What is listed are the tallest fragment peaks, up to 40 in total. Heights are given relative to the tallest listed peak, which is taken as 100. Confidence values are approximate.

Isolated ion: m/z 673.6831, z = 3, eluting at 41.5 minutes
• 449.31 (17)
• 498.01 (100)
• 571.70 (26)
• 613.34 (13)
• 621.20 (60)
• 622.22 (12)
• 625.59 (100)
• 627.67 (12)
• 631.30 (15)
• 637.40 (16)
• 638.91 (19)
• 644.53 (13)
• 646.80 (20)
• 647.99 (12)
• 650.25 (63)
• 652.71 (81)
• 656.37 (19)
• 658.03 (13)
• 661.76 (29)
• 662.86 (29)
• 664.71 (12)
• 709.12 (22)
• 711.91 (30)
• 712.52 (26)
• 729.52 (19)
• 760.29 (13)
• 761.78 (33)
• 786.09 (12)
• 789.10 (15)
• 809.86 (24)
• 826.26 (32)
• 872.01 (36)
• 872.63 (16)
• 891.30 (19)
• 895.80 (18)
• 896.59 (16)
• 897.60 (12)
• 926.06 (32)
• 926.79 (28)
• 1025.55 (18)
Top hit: APAEEVGIEEPPPTKVAER, probability 0.90
PTMs: none
Theoretical neutral mass: 2018.0320 Da
Cleavages seen: 5 of 18
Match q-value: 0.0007
Taxon: Mus musculus
Precursor neutral mass: 2018.027 Da
What each peak is:
y9²⁺	498.01
y18³⁺ or b13-H2O²⁺	650.25
y13²⁺	711.91
y14²⁺	761.78
y15²⁺	826.26
y17²⁺	926.06
b10	1025.55

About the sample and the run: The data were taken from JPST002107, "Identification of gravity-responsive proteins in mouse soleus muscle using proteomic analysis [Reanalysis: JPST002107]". The sample was taken from Mus musculus. Protease used: trypsin. Recorded with CID fragmentation (instrument: LTQ Orbitrap Elite). MS2 resolution: low (0.5 m/z tolerance).